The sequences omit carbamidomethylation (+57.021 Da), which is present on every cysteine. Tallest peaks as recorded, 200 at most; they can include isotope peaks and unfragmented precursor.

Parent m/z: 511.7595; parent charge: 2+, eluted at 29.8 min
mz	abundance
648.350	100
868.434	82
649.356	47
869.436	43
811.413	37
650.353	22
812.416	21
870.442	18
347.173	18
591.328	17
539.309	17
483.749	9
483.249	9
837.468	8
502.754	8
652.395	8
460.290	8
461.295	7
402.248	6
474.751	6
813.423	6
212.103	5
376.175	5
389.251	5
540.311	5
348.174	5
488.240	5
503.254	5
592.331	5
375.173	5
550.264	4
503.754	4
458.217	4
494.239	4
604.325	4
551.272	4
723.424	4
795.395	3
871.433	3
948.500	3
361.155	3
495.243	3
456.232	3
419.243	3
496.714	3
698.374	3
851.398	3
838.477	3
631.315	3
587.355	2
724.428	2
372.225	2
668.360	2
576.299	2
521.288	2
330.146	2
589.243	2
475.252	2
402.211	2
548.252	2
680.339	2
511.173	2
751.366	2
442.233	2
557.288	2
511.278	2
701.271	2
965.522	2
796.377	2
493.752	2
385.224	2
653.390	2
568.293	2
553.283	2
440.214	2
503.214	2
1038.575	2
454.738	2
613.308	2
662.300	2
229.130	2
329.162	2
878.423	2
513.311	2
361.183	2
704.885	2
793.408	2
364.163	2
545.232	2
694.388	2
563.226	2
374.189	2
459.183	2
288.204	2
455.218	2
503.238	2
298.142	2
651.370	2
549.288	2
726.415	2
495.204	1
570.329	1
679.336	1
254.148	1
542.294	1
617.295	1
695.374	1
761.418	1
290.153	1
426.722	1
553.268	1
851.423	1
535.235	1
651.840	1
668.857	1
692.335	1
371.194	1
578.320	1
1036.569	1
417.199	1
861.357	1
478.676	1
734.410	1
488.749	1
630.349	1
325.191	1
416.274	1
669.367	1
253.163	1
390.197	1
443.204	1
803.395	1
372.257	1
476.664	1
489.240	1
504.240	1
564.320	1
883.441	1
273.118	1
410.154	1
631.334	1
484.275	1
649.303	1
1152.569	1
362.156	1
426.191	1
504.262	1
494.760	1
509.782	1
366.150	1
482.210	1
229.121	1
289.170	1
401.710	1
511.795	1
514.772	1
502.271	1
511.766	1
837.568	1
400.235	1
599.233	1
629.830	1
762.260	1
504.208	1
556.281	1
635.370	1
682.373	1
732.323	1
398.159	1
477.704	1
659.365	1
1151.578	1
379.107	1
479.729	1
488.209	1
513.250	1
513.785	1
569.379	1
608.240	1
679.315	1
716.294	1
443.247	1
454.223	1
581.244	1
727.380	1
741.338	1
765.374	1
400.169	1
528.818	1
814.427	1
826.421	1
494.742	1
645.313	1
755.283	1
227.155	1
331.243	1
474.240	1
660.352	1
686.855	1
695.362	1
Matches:
1. GPGYGMATIR: 0.99
Modified residues: none
Backbone bonds with an ion: 8 of 9
What each peak is: 288.204 y2, 389.251 y3, 460.290 y4, 591.328 y5, 648.350 y6, 811.413 y7, 868.434 y8, 483.249 y9^2, 212.103 b3, 375.173 b4, 563.226 b6, 372.225 y3-17, 630.349 y6-18, 631.315 y6-17, 793.408 y7-18, 851.398 y8-17, 474.240 y9-18^2, 347.173 a4, 535.235 a6, 502.754 p-18^2, 361.155 internal GMAT, 348.174 a4 isotope, 362.156 internal GMAT isotope, 483.749 y9^2 isotope, 503.254 p-18^2 isotope, 503.754 p-18^2 2nd isotope, 592.331 y5 isotope, 649.356 y6 isotope, 812.416 y7 isotope, 813.423 y7 2nd isotope, 814.427 y7 3rd isotope, 869.436 y8 isotope, 870.442 y8 2nd isotope

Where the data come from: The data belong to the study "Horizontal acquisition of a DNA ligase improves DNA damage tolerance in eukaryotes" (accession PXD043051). Sample species: Adineta vaga. Experimental condition: material: whole animal soluble protein extract. Protease for the digest: trypsin. The mass spectrometer was timsTOF Pro.